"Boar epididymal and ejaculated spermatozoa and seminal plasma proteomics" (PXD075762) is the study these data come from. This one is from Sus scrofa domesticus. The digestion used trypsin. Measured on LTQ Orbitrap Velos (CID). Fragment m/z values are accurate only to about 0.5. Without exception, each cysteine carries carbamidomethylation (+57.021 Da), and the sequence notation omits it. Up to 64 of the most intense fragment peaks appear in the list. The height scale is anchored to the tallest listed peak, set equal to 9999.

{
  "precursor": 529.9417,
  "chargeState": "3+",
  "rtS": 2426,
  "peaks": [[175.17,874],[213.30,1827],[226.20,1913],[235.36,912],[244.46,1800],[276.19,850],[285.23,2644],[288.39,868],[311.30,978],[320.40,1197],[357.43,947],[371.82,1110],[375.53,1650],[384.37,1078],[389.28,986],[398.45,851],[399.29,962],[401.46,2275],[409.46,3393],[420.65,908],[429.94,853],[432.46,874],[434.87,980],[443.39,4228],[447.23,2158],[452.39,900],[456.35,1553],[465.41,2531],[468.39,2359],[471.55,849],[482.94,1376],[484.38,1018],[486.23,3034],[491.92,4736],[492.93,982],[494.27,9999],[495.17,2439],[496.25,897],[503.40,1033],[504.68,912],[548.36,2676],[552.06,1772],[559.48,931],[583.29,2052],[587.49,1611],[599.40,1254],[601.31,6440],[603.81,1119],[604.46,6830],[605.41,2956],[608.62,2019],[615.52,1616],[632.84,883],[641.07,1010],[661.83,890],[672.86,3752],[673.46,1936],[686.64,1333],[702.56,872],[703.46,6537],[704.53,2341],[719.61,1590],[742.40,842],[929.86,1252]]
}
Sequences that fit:
  DKEIDFHVTQSLR 99%
Molecular formula: C69H110N20O23
Monoisotopic mass: 1586.8053 Da
Precursor error: -1.3 ppm
Intensity explained: 50%
Backbone bonds with an ion: 10 of 12
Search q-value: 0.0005
Protein match: Maestro heat like repeat family member 2B (MROH2B, A0A8D1GKI3)
Organism: Sus scrofa
Order not fixed by the main ion series: F6-H7, Q10-S11
Matched peaks: 175.17 is y1; 226.20 is b2-18; 288.39 is y2; 443.39 is b7^2+; 468.39 is b4-18; 486.23 is b4; 491.92 is y12^3+; 494.27 is y8^2+; 503.40 is y4; 552.06 is y9^2+; 583.29 is b5-18; 601.31 is b5; 604.46 is y5; 605.41 is y5 iso1; 608.62 is y10^2+; 672.86 is y11^2+; 703.46 is y6; 704.53 is y6 iso1